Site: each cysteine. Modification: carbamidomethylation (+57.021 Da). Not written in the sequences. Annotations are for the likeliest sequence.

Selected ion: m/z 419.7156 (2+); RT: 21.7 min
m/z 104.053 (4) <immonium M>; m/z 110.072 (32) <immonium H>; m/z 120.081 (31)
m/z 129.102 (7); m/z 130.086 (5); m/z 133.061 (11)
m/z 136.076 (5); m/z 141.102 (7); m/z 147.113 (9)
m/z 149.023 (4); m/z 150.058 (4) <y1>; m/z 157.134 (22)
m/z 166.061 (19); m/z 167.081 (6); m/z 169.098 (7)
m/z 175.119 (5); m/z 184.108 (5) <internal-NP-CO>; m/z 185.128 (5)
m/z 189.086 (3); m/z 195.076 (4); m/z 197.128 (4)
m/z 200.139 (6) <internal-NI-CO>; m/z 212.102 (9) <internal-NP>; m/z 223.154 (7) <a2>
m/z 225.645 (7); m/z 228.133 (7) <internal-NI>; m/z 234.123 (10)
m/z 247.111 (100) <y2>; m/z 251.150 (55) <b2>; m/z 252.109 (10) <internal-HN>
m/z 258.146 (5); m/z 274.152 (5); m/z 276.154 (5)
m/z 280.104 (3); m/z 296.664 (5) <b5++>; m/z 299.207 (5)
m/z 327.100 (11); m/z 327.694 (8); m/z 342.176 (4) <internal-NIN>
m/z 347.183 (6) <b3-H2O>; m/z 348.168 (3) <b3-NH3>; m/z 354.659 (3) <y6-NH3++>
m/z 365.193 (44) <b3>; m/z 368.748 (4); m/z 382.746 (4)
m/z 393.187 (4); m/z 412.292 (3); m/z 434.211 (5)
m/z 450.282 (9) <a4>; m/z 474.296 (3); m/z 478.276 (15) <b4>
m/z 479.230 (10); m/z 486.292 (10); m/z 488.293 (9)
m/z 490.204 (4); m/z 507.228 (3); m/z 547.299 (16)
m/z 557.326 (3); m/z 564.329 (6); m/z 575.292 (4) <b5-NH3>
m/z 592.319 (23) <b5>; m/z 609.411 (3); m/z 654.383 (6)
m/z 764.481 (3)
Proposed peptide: IHNINPM [strong, 95%]
Formula: C36H59N11O10S
Theoretical neutral mass: 837.4167 Da
Error: -0.1 ppm
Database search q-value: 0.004
Precursor neutral mass: 837.417 Da
Termini: one end was not made by the enzyme
Order not fixed by the main ion series: I1-H2

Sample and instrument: Proteolysis: trypsin. Acquisition details: instrument Q Exactive HF, fragmentation HCD.